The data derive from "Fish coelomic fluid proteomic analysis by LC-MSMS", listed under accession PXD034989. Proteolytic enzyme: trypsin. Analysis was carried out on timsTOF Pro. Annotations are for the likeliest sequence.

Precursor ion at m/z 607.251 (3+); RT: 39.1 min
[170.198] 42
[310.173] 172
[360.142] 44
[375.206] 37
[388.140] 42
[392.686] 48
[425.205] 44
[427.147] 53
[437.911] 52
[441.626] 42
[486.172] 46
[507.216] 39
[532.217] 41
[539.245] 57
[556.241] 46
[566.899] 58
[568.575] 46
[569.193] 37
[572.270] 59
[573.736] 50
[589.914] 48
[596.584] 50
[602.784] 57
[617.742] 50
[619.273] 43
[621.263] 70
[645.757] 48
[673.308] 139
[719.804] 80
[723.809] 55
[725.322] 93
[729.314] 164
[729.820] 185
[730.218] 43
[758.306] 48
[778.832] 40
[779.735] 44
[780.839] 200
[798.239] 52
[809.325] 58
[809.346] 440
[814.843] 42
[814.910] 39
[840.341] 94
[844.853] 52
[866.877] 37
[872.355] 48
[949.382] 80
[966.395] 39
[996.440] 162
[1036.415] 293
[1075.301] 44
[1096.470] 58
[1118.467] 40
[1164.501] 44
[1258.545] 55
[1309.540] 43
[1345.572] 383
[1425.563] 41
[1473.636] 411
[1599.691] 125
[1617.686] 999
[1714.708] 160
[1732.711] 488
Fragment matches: y2 at 310.17, y3 at 425.21, y4 at 539.25, y8²⁺ at 556.24, y9-NH3²⁺ at 621.26, y5 at 725.32, y12²⁺ at 780.84, y13²⁺ at 809.35, y6 at 840.34, y7 at 996.44, y9 at 1258.55, y10 at 1345.57, y11 at 1473.64, y13-H2O at 1599.69, y13 at 1617.69, y14-H2O at 1714.71, y14 at 1732.71
Match: SDGSQSFDRDWNDYK, very high
Modified residues: none
Theoretical neutral mass: 1818.7445 Da
Explained intensity: 58%
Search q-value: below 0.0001
Precursor neutral mass: 1818.731 Da